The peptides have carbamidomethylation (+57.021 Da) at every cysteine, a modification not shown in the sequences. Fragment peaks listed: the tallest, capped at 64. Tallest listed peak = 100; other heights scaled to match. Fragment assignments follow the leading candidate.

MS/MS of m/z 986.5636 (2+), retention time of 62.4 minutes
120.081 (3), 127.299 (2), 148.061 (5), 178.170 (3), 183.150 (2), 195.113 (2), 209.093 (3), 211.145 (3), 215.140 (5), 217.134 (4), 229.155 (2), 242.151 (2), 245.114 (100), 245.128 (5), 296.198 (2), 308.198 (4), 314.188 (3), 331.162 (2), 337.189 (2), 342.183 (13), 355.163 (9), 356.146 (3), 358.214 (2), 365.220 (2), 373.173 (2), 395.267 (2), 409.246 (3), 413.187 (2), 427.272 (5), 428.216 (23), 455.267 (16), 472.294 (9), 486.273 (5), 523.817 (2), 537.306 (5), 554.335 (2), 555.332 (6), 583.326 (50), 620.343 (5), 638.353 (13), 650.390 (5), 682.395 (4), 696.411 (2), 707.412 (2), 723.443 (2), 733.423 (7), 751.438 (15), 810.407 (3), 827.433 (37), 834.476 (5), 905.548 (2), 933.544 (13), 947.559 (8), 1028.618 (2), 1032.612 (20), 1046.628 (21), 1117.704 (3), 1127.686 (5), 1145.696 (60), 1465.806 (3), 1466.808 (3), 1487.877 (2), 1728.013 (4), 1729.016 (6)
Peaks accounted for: y1 at 148.061 | y2 at 245.114 | y3 at 373.173 | y7 at 827.433 | b2 at 211.145 | b3 at 308.198 | b6 at 650.390 | b7 at 751.438 | b9 at 947.559 | b10 at 1046.628 | b11 at 1145.696 | b16 at 1728.013 | y3-H2O at 355.163 | y3-NH3 at 356.146 | y7-NH3 at 810.407 | b7-H2O at 733.423 | b10-H2O at 1028.618 | b11-H2O at 1127.686 | a2 at 183.150 | a7 at 723.443 | a11 at 1117.704 | int. PP at 195.113 | int. LT at 215.140 | int. PF-CO at 217.134 | int. LQ at 242.151 | int. PF at 245.128 | int. PVV at 296.198 | int. TQT at 331.162 | int. PPF at 342.183 | int. PFL at 358.214 | int. PVVV at 395.267 | int. PPLT at 409.246 | int. TQTP at 428.216 | int. PPFL at 455.267 | int. PFLQ at 486.273 | int. PPLTQ at 537.306 | int. PPFLQ at 583.326 | int. PPLTQT at 638.353 | immonium F at 120.081 | b16 iso1 at 1729.016
Peptide call: IPPLTQTPVVVPPFLQPE
Probability correct: 0.99
Competing matches: none close
PTMs: none; Theoretical neutral mass: 1971.1081 Da; Explained intensity: 81%; Bonds covered: 10 of 17; Protein match: Beta-casein (CSN2, P02666); Residues: 89-106; Precursor neutral mass: 1971.113 Da

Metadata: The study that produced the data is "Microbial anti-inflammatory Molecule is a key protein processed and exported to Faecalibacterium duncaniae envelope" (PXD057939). The specimen is from Faecalibacterium duncaniae. The study characterises the localisation and processing of the anti-inflammatory protein MAM in Faecalibacterium duncaniae A2-165. Culture supernatant peptides were sampled across growth (6, 9, 18, 25 h; four replicate cultures), and envelope and cytoplasmic fractions and a LiCl surface extract were profiled by proteomics. Sample details: strain: A2-165; medium: BHIS-GAC (brain heart infusion, yeast extract, glucose, acetate, cysteine); material: culture supernatant; extract: Oasis HLB solid-phase extraction, 10 kDa filtrate (peptides); time: 25 h (late stationary phase). Data were acquired on peptides that had not been treated with a protease. The instrument in this experiment was Orbitrap Fusion Lumos; ions were fragmented by HCD.